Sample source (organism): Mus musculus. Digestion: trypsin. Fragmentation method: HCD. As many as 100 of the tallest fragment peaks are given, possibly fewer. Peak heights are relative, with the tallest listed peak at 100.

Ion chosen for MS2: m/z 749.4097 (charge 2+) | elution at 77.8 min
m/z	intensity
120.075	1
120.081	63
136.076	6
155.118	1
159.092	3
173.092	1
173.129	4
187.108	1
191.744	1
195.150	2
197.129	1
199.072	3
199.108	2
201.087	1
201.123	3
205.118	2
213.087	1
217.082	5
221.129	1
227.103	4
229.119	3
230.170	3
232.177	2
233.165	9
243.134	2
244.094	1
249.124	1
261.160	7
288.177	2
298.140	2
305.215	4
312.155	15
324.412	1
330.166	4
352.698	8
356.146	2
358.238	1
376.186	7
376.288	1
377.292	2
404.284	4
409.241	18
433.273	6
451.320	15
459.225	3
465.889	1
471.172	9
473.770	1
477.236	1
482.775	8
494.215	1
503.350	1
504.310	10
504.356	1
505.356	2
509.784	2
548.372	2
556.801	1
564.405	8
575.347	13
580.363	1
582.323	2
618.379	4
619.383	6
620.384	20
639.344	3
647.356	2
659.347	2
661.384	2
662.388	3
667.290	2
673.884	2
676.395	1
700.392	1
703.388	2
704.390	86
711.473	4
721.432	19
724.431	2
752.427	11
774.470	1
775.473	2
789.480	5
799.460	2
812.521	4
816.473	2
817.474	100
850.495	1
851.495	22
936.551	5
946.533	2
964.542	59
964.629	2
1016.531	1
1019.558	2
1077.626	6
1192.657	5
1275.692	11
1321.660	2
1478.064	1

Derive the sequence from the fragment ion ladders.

The precursor at m/z 749.4097 with charge 2+ has a neutral mass of 1496.805 Da.

b ladder, starting at 1.007 for a proton, read from the N-terminus:
b1 433.273: +432.266 = Q with the terminal +304.21
b2 504.310: +71.037 = A
b3 575.347: +71.037 = A
b4 704.390: +129.043 = E
b5 817.474: +113.084 = L/I
b6 964.542: +147.068 = F
b7 1077.626: +113.084 = L/I
b8 1192.657: +115.031 = D
From the last b ion up to MH+ less water: 287.14 = a gap that fits M + R, or T + W (order open)

Combined: (tmtpro)-QAAELFLD[gap 287.14]. These steps give only the mass of each gap. Leu and Ile weigh the same, so both are written L.

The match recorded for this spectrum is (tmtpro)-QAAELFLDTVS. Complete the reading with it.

287.14 Da is TVS, whose residues add up to 287.148.
Total: 1496.805 Da calculated, 1496.805 Da from the precursor.

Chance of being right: 99%
Fragment annotation: y2 = 205.12 | b1 = 433.27 | b2 = 504.31 | b3 = 575.35 | b4 = 704.39 | b5 = 817.47 | b6 = 964.54 | b7 = 1077.63 | b8 = 1192.66 | y2-H2O = 187.11 | b5-H2O = 799.46 | b6-H2O = 946.53 | b9-H2O = 1275.69 | a4 = 676.40 | a5 = 789.48 | a6 = 936.55 | internal AE-CO = 173.09 | internal TV-CO = 173.13 | internal DT-H2O = 199.07 | internal AE = 201.09 | internal TV = 201.12 | internal DT = 217.08 | internal LD = 229.12 | internal LF-CO = 233.17 | internal EL = 243.13 | internal LF = 261.16 | internal LDT-H2O = 312.16 | internal LDT = 330.17 | internal FLD = 376.19 | internal FLDT = 477.24 | immonium F = 120.08 | whole tag = 305.22